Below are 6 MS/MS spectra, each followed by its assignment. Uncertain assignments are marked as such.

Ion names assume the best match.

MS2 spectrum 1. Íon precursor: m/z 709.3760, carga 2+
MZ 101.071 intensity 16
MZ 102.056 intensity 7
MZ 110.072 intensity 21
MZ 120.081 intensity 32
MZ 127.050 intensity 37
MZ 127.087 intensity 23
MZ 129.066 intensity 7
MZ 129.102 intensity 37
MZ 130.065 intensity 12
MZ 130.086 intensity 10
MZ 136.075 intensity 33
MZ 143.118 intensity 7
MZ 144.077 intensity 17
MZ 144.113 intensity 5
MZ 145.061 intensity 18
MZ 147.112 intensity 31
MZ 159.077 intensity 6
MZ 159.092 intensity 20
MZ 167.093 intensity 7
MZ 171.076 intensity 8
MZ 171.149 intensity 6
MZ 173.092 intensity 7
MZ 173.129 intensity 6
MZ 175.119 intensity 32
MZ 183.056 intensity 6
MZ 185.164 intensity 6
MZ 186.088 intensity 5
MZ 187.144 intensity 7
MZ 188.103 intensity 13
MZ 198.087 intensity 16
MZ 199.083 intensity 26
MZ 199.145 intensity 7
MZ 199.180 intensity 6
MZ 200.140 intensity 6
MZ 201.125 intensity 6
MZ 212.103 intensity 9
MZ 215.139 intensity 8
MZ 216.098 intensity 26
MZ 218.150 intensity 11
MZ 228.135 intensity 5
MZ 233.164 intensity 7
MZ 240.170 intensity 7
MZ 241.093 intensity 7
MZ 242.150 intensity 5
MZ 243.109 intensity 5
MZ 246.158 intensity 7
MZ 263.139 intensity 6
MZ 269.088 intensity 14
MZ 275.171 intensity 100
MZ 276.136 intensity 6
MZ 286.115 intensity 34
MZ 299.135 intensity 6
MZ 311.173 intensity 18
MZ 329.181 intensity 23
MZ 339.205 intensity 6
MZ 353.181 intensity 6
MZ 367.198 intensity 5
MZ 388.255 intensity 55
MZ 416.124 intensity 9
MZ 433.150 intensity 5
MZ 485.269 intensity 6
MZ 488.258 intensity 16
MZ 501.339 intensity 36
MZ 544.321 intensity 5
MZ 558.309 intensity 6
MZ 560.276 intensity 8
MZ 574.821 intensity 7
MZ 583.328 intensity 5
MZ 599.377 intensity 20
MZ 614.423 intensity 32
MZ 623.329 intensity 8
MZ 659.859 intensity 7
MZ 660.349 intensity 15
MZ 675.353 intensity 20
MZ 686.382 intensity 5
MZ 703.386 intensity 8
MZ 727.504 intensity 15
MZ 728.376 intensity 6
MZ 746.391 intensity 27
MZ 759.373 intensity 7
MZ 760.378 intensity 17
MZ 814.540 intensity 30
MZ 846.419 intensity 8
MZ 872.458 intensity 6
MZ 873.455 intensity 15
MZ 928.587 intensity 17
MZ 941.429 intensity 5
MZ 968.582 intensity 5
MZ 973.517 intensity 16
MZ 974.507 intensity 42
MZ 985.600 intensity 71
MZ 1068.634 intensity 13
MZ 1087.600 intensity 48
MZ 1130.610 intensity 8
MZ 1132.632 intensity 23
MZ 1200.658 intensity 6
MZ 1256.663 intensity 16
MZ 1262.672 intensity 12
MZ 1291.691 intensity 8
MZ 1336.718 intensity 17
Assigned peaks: y1 147.112 | y2 218.150 | y3 275.171 | y4 388.255 | y5 501.339 | y6 614.423 | y7 727.504 | y8 814.540 | y9 928.587 | y10 985.600 | y11 1132.632 | b2 286.115 | b3 433.150 | y1-H2O 129.102 | y1-NH3 130.086 | y2-H2O 200.140 | y2-NH3 201.125 | y10-NH3 968.582 | y11-CH4SO 1068.634 | y11-NH3(2+) 558.309 | b2-NH3 269.088 | b3-NH3 416.124 | a1 144.077 | IGA internal 242.150
Best hit: [+57.0215]-NNM[+15.9949]GNSLLLIGAK
Certainty: more likely than not, 65%

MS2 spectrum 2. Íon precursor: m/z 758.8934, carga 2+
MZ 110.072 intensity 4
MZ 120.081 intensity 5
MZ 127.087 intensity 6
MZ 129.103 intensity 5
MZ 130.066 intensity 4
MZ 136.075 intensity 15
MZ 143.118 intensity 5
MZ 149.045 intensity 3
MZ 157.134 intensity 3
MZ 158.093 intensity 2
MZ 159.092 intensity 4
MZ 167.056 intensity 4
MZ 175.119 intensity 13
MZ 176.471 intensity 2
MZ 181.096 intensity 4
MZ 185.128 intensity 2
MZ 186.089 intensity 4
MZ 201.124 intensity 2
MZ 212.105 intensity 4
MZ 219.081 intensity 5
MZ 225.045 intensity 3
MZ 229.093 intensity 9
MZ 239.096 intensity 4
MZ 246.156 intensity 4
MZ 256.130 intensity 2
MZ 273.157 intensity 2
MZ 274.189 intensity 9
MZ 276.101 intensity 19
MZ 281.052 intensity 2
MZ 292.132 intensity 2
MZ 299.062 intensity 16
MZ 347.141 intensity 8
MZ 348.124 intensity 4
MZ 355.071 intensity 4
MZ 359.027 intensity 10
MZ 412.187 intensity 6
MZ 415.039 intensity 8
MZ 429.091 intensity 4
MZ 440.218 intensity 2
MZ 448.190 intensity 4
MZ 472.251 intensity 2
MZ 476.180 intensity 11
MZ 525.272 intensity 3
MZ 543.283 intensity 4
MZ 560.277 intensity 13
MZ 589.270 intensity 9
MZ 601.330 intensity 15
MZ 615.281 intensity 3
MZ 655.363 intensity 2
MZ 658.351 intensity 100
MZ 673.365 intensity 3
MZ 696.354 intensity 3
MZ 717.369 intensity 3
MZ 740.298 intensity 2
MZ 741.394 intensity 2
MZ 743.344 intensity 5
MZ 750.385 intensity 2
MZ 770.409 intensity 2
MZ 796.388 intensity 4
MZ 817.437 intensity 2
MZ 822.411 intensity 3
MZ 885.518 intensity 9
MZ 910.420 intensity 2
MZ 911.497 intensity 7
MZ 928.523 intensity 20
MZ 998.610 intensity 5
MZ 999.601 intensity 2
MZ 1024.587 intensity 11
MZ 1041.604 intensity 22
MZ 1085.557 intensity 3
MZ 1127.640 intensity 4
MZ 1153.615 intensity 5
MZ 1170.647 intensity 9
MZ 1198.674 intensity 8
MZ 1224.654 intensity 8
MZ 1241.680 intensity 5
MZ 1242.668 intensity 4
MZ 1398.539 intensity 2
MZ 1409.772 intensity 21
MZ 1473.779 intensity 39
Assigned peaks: y1 175.119 | y2 274.189 | y5 601.330 | y6 658.351 | y8 928.523 | y9 1041.604 | y10 1170.647 | y11 1241.680 | b3 276.101 | b4 347.141 | b5 476.180 | b6 589.270 | y1-NH3 158.093 | y8-NH3 911.497 | y9-NH3 1024.587 | y10-NH3 1153.615 | y11-NH3 1224.654 | b3-CH4SO 212.105 | b7-NH3 743.344 | p-NH3(2+) 750.385 | AM[+15.9949] internal 219.081 | GPT internal 256.130 | M[+15.9949]AE internal 348.124
Best hit: GAM[+15.9949]AELK[+43.0058]VGPTEVR
Certainty: highly likely, 90%

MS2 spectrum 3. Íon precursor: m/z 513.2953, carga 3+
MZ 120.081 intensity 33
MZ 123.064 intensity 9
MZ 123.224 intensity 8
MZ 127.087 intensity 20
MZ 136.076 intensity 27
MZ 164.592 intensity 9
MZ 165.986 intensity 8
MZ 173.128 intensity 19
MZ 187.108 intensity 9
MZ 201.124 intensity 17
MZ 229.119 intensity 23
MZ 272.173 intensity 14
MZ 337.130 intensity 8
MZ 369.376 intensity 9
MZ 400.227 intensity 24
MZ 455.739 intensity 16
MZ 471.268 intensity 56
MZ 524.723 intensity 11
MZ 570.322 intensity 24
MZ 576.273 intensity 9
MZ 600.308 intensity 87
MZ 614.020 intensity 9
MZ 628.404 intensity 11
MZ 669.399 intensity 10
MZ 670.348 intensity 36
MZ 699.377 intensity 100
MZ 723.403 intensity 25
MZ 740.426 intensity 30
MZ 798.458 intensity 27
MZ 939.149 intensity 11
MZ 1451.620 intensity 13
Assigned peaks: y2 272.173 | y3 400.227 | y4 471.268 | y5 600.308 | y6 699.377 | y7 798.458 | b5 570.322 | b6 669.399 | b7 740.426 | b7-NH3 723.403 | VE-CO internal 201.124 | VE internal 229.119
Best hit: K[+43.0058]LGVEVAVVEAQPR
Certainty: about even, 60%
Also possible: [+43.0058]-KLGVEVAVVEAQPR (less likely, 30%)

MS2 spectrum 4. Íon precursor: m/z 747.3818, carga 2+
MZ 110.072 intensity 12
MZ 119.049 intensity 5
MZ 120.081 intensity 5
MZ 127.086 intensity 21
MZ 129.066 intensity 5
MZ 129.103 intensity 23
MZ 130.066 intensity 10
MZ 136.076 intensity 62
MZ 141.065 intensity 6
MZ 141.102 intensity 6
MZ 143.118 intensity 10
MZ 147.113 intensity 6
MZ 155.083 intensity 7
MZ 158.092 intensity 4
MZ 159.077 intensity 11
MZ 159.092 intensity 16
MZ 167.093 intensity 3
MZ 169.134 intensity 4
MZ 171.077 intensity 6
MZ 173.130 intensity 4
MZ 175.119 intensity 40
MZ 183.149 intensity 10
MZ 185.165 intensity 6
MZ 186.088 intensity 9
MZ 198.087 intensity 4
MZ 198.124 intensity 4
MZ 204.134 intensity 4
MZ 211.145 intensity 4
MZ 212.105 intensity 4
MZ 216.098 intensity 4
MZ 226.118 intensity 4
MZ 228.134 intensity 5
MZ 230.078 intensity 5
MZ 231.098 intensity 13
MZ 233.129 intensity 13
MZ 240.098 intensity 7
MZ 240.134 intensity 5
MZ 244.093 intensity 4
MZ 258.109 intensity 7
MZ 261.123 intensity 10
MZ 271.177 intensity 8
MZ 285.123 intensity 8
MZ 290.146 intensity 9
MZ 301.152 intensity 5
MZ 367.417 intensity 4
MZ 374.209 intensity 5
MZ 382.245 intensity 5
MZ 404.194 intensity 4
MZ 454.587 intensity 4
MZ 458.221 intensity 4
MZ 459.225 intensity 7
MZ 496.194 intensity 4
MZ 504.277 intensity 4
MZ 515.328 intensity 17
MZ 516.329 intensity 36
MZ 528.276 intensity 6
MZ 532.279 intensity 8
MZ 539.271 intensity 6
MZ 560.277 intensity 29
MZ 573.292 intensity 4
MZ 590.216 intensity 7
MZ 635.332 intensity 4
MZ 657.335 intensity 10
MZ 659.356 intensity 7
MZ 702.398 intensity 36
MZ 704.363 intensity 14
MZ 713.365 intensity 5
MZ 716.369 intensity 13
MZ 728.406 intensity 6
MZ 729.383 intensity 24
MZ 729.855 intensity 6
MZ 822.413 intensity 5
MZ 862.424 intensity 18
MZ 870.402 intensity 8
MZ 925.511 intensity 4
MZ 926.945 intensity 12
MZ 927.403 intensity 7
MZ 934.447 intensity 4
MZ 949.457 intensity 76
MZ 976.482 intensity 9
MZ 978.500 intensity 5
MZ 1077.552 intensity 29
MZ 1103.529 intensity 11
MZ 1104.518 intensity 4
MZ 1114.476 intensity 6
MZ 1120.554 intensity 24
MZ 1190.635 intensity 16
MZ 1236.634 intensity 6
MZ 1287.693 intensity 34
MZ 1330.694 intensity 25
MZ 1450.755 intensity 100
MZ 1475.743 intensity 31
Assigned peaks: y1 175.119 | y4 504.277 | y6 704.363 | y8 862.424 | y9 949.457 | y10 1120.554 | y12 1330.694 | b2 261.123 | b3 374.209 | y1-NH3 158.092 | y10-NH3 1103.529 | y12-NH3(2+) 657.335 | b4-NH3 528.276 | a2 233.129 | PIK[+43.0058] internal 382.245 | immonium Y 136.076
Best hit: YPIK[+43.0058]SSAAESLER
Certainty: highly likely, 90%

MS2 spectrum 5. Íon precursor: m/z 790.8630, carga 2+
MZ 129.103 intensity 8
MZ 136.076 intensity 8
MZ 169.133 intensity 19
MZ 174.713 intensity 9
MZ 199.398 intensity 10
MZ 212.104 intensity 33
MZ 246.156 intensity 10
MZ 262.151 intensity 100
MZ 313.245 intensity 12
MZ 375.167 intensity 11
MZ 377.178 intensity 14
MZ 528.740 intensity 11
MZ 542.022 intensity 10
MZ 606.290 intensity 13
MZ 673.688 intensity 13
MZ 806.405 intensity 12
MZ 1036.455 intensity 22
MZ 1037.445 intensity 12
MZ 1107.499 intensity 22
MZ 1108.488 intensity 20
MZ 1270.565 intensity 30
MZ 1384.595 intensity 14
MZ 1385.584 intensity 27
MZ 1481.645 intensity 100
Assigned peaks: y2 262.151 | y3 377.178 | y5 606.290 | y7 806.405 | y9 1036.455 | y10 1107.499 | y11 1270.565 | y12 1384.595 | y13 1481.645 | a2 169.133 | PN internal 212.104 | PNY internal 375.167 | immonium Y 136.076
Best hit: VPNYADDSLTQN[+0.9840]SR
Certainty: almost certain, 99%

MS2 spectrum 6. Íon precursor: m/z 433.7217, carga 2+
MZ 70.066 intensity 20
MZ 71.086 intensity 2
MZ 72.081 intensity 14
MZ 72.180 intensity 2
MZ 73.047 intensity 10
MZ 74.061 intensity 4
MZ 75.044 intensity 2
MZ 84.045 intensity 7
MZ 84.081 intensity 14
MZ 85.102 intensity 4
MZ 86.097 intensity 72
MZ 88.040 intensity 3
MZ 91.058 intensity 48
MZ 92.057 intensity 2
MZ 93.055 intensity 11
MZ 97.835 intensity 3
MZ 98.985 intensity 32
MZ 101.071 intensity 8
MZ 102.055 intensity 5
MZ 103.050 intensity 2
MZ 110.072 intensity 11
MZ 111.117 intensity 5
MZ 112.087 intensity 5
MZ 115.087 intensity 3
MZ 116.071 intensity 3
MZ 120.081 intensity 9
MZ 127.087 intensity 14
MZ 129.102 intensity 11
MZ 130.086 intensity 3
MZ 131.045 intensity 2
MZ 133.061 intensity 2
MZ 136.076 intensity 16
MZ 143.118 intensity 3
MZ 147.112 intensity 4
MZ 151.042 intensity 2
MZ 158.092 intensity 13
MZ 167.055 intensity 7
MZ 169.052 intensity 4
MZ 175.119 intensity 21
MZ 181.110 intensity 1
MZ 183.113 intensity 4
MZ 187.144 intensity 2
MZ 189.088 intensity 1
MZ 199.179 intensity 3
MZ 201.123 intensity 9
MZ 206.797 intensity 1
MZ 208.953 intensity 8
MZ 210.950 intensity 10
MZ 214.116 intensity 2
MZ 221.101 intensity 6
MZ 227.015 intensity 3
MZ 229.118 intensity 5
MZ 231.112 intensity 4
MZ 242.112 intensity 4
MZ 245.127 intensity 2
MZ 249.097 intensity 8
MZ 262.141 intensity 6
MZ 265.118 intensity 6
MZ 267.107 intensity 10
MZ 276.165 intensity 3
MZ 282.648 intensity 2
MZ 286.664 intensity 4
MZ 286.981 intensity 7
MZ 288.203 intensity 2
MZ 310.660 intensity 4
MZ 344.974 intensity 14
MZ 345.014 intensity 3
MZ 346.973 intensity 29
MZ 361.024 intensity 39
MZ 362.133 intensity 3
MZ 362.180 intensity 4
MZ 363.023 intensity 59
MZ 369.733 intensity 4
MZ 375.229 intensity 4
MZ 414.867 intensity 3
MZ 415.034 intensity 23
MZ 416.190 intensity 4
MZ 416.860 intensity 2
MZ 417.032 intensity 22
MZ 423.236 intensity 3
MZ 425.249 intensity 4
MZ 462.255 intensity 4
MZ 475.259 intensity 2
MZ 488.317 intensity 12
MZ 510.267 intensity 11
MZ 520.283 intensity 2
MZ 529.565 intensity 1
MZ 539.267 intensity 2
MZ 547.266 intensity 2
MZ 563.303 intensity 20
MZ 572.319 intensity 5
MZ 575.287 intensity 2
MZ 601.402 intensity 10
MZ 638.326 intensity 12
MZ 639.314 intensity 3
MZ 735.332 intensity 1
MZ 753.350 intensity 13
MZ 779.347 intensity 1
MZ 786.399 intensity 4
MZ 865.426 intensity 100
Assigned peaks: y1 175.119 | y2 276.165 | y3 423.236 | y4 510.267 | y5 638.326 | y6 753.350 | b2 229.118 | y1-NH3 158.092 | y5-H2O(2+) 310.660 | a2 201.123 | immonium T 74.061 | immonium Q-NH3 84.045 | immonium L/I 86.097 | immonium D 88.040 | immonium Q 101.071 | immonium R-NH3 112.087 | immonium F 120.081
Best hit: LDQSFTR
Certainty: highly likely, 90%

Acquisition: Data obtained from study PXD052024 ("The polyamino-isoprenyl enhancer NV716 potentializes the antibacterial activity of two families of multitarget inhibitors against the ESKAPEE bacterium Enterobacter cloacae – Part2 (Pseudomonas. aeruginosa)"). Sample origin: Pseudomonas aeruginosa BWHPSA046. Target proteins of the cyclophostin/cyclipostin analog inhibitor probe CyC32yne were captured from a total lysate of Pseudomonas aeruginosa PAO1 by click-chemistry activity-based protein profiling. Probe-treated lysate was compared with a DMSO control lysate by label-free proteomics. Peptides were generated by digestion with trypsin. The spectra were recorded on Q Exactive Plus. Note that fragments of known charge are reported as if singly charged.